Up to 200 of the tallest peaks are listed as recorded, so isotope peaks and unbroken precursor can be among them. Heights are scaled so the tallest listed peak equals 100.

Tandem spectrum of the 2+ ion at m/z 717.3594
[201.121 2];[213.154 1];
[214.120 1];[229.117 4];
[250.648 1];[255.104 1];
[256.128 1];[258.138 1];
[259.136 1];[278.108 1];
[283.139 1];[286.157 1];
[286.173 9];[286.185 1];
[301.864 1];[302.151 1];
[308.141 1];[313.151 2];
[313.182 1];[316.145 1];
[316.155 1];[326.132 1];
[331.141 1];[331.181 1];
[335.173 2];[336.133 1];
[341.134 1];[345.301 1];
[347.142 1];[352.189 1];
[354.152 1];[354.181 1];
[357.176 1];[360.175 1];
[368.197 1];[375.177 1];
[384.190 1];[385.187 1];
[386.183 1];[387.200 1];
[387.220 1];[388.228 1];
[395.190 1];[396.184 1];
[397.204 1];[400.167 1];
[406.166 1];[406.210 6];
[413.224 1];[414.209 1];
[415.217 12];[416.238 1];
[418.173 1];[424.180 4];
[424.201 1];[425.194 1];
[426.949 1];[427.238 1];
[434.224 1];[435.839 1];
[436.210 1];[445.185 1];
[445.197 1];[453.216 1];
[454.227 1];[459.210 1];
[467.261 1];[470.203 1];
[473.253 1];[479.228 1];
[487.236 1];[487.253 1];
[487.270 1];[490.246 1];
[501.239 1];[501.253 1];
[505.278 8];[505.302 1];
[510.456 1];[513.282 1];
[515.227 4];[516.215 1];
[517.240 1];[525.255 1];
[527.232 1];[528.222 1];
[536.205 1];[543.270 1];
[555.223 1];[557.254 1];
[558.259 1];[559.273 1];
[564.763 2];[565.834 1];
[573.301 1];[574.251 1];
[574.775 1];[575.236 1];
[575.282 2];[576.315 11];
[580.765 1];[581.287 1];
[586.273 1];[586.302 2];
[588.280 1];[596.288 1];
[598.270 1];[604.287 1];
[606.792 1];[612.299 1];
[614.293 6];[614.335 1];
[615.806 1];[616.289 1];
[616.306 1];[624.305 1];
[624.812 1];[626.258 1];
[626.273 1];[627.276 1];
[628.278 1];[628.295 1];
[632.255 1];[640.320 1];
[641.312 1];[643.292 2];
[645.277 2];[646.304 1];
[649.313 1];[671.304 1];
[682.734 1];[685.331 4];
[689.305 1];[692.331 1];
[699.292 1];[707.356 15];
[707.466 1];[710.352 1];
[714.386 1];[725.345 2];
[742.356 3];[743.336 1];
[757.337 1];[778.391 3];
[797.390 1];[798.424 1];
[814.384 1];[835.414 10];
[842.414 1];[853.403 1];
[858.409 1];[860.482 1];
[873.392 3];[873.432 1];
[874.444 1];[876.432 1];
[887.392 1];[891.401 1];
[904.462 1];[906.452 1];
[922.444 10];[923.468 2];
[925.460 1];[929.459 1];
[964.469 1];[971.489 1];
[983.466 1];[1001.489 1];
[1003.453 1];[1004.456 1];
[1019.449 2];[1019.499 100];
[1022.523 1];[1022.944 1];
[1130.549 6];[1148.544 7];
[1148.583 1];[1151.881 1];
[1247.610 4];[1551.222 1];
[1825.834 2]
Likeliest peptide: SVVEPSGAMAVAGMK 99%
PTMs: none
Formula: C60H104N16O20S2
Calculated mass: 1432.7054 Da
Precursor error: -0.8 ppm
Intensity explained: 61%
Bond coverage: 11 of 14
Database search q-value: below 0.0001
Observed mass: 1432.704 Da
Stretches of unproven order: S1-V2, G13-K15
Ion assignments: 201.121 = int(VE-CO), 229.117 = int(VE), 286.173 = b3, 302.151 = int(MAV), 313.151 = int(PSGA), 331.141 = int(GAMA), 335.173 = y3, 354.181 = y7++, 387.220 = a4, 397.204 = b4-H2O, 406.210 = y4, 415.217 = b4, 453.216 = y10-NH3++, 505.278 = y5, 515.227 = int(PSGAMA), 574.775 = y12++, 576.315 = y6, 581.287 = b6-H2O, 624.305 = y13++, 624.812 = y13++ iso1, 707.356 = y7, 778.391 = y8, 835.414 = y9, 922.444 = y10, 1001.489 = y11-H2O, 1019.499 = y11, 1148.544 = y12, 1247.610 = y13

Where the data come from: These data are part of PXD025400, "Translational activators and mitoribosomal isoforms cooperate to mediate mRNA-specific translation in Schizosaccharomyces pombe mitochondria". Species of origin: Schizosaccharomyces pombe 927. The study identifies translational activators (Cbp7, Cbp8) and partners controlling Cytb and Cox1 synthesis in fission yeast mitochondria. cMyc-tagged Cbp7, Mrh5 and Ppr4 were immunoprecipitated from mitochondrial extracts, with an untagged wild type as control, and co-purifying proteins were identified by LC-MS/MS. The sample: material: mitochondria; extract: anti-cMyc immunoprecipitate. Peptides were produced with trypsin as the protease. The mass spectrometer used for acquisition was timsTOF Pro.